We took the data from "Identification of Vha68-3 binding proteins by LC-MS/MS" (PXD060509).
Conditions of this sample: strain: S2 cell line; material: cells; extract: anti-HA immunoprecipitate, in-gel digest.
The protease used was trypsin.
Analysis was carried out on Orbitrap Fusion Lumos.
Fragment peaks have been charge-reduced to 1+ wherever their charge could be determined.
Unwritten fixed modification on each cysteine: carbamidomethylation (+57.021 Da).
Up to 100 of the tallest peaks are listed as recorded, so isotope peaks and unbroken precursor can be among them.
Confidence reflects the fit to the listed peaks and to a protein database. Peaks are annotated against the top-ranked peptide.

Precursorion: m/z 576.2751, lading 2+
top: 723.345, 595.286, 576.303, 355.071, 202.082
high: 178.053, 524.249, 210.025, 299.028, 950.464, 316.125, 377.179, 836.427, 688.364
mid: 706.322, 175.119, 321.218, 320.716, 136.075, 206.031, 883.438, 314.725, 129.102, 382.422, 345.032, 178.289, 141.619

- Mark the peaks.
  175.119 y1 +R; 377.179 y3 +SD; 524.249 y4 +F; 595.286 y5 +A; 723.345 y6 +Q; 836.427 y7 +L; 950.464 y8 +N; 202.082 b2 +SN; 316.125 b3 +N; 706.322 y6-NH3

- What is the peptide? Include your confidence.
  SNNLQAFSDR
Conf.: 0.99

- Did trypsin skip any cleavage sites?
  The peptide contains none.

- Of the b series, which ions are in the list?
  b2 and b3.

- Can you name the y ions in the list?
  y1, y3, y4, y5, y6, y7 and y8.

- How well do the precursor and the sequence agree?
  From the calculated m/z, 576.2756, an error of -0.9 ppm follows.